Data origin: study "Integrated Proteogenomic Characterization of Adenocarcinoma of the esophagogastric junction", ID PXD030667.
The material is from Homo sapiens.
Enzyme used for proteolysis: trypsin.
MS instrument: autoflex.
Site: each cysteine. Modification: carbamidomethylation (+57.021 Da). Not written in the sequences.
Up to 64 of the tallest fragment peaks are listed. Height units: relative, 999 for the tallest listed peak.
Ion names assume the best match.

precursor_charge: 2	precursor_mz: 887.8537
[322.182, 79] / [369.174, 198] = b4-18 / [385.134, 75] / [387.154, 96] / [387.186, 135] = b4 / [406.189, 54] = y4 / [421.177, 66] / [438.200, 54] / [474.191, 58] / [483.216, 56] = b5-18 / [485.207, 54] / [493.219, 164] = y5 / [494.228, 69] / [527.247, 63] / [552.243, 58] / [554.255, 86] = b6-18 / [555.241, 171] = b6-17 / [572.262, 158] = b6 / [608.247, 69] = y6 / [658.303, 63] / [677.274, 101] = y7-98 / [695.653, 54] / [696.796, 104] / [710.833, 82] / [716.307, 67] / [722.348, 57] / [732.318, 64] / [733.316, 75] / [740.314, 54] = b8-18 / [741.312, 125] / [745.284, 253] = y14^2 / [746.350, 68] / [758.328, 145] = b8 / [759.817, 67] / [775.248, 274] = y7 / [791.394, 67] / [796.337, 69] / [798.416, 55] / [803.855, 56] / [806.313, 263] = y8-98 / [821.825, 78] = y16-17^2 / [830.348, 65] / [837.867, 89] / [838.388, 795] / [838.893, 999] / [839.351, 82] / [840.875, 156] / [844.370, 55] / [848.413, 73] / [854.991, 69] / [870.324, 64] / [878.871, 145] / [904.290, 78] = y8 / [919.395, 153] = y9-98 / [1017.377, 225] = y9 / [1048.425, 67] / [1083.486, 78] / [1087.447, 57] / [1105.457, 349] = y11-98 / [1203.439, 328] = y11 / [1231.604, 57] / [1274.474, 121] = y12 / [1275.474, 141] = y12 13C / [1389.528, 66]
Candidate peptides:
* DGLTNAGELES(ph)DSGSDK, 95%
Mods: phosphorylation on S11 | Calculated mass: 1773.6942 Da | Precursor error: -0.8 ppm | Backbone bonds with an ion: 10 of 16 | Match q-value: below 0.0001 | From protein: Polycomb complex protein BMI-1 (BMI1, P35226) | Taxon: Homo sapiens | Measured neutral mass: 1773.693 Da | Stretches of unproven order: D1-L3, G7-E8, G14-K17